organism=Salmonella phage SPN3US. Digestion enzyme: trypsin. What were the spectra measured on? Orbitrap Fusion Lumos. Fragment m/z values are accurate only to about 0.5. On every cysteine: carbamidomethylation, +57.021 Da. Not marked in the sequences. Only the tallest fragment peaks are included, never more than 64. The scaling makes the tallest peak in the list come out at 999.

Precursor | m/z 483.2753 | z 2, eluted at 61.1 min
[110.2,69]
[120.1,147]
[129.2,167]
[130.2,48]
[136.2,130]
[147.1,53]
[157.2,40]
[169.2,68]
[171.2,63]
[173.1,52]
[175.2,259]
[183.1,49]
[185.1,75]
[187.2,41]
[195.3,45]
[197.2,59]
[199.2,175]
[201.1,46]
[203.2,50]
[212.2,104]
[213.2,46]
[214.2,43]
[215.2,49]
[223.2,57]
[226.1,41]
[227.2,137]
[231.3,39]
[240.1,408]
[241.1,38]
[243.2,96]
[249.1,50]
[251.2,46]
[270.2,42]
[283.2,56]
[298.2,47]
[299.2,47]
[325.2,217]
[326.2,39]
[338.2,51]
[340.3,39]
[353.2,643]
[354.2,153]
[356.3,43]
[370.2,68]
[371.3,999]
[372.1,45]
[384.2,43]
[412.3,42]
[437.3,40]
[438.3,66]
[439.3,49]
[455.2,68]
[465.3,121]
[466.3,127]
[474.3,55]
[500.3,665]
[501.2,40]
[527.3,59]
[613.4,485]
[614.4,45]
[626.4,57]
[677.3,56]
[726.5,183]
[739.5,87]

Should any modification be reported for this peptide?
Yes, it is modified: cyclisation to pyroglutamate on the N-terminus.

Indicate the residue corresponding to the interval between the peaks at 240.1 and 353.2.
Observed 113.1, residue mass 113.1, matched to leucine or isoleucine (L/I).

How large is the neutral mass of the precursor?
In daltons, 964.536, from (m/z − 1.00728) × 2.

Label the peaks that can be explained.
175.2 [y1]; 212.2 [a2]; 223.2 [b2-NH3]; 240.1 [b2]; 325.2 [a3]; 353.2 [b3]; 371.3 [y3]; 372.1 [y3+i]; 438.3 [a4]; 466.3 [b4]; 500.3 [y4]; 501.2 [y4+i]; 613.4 [y5]; 614.4 [y5+i]; 726.5 [y6]

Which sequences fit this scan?
[Gln->pyro-Glu]-QQLLEPVR
Estimated probability: 99%
Next best: none found

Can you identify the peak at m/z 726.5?
Assignment for m/z 726.5: y6, i.e. the last 6 residues (LLEPVR), charge 1+.

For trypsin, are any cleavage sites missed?
The peptide contains none.

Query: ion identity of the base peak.
The peak at m/z 371.3 is y3: the last 3 residues (PVR), charge 1+.

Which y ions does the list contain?
y1, y3, y4, y5 and y6.